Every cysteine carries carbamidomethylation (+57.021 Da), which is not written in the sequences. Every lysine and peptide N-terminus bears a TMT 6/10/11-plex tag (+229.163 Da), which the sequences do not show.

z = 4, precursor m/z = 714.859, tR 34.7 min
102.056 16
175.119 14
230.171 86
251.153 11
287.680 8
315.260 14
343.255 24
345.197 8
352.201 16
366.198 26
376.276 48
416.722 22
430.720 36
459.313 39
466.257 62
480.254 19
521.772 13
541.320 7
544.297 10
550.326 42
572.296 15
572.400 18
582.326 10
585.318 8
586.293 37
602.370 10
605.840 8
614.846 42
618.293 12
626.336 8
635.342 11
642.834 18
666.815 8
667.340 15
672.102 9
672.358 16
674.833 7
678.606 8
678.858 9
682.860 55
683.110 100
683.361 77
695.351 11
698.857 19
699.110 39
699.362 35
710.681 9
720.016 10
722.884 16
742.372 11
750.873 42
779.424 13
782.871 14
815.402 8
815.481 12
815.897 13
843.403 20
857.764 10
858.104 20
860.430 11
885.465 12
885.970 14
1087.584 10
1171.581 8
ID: DRTEEVM[+15.9949]ELTDEQRNELM[+15.9949]K (very strong, 99%)
Elemental formula: C111[13C]8H200N30[15N]2O44S2 | Bond coverage: 10 of 18 | Source protein: Ubiquitin carboxyl-terminal hydrolase 47 (Usp47, Q8BY87) | Protein's organism: Mus musculus | Measured neutral mass: 2855.407 Da
Peak assignments:
102.056	imm. E
230.171	intact tag
251.153	b2^2
345.197	b1
366.198	b4^2
376.276	y1
430.720	b5^2
459.313	y2-CH4SO
480.254	b6^2
550.326	y7-CH4SO^2
572.400	y3-CH4SO
582.326	y7^2
585.318	b3-NH3
618.293	b8^2
674.833	b9^2
695.351	y9-H2O^2
698.857	p-CH4SO^4
699.110	p-CH4SO^4 13C
699.362	p-CH4SO^4 13C2
782.871	b11^2
815.481	y5-CH4SO
843.403	b5-NH3
860.430	b5
1171.581	b8-CH4SO

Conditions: Species of origin: Mus musculus. Sample conditions: strain: C57BL/6 background; material: tibialis anterior muscle; health: mixed: healthy and Duchenne muscular dystrophy models; time: 80 weeks of age; multiplexed genotypes: wild type, mdx, mdx52 (3 mice each); fraction: IEF fraction 29. The digestion used trypsin. Acquired on Q Exactive with HCD.